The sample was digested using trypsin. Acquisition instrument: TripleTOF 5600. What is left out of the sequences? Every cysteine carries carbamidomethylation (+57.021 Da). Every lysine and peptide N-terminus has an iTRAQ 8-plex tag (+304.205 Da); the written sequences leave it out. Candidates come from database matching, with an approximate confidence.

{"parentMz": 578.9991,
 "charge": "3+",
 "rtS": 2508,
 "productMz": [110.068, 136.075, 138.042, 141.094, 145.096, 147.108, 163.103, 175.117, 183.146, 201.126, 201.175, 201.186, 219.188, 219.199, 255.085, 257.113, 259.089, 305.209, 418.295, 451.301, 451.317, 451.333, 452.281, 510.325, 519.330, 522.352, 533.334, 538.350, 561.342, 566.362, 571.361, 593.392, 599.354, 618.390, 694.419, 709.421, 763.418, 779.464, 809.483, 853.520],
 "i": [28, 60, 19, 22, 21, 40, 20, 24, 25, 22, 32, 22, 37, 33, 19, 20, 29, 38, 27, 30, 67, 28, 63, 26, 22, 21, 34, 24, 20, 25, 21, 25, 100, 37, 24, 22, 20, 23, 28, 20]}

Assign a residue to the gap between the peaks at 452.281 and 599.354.
Subtraction gives 147.073, which matches the residue mass of phenylalanine (F) (147.068).

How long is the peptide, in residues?
Number of residues: 10.

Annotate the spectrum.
[(451.317, "y1"), (522.352, "y2"), (593.392, "y3"), (779.464, "y5"), (452.281, "b1"), (599.354, "b2"), (809.483, "b4"), (571.361, "a2")]

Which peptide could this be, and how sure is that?
#1 FFPIFGEAAK 99%

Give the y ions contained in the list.
y1, y2, y3 and y5.

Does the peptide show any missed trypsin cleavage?
Zero.

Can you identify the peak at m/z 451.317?
m/z 451.317 is y1: the last residue (K), charge 1+.